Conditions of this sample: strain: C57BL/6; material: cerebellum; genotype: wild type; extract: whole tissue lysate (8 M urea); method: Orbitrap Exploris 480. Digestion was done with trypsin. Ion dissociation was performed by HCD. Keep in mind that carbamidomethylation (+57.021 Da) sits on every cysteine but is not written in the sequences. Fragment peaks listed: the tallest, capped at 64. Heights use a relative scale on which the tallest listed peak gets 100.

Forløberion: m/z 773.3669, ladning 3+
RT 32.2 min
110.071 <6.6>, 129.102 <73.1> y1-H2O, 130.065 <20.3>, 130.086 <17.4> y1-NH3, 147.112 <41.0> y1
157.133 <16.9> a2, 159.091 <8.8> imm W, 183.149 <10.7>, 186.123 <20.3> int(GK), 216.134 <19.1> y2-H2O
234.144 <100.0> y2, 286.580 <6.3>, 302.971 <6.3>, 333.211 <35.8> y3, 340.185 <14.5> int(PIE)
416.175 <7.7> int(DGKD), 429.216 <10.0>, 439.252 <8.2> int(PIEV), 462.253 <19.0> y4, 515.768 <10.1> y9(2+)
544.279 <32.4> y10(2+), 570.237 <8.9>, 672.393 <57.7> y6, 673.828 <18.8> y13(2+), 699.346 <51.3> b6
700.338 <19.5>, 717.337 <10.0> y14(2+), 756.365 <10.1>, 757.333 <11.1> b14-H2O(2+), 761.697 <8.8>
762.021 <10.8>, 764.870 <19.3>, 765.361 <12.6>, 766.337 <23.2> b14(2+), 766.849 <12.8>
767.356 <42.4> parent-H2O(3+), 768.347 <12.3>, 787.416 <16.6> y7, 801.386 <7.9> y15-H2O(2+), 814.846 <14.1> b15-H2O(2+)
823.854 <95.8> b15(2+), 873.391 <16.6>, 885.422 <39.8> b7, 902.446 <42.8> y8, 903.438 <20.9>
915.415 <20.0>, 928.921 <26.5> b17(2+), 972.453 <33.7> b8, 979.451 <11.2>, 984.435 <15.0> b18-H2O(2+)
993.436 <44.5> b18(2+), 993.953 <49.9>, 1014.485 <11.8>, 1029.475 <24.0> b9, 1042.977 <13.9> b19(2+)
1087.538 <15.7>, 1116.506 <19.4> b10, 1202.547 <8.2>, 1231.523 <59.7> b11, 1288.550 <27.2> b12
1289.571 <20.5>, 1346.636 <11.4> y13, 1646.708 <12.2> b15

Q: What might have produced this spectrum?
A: ALQRDDWSGSDGKDDPIEVSK
Conf.: 0.99

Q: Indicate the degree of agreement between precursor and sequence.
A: Compared with the calculated m/z (773.3680), the error amounts to -1.4 ppm.

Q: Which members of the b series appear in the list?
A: b6, b7, b8, b9, b10, b11, b12, b14, b15, b17, b18 and b19.

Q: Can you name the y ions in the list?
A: y1, y2, y3, y4, y6, y7, y8, y9, y10, y13 and y14.

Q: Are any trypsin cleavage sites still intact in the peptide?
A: n = 2; after R4 and K13.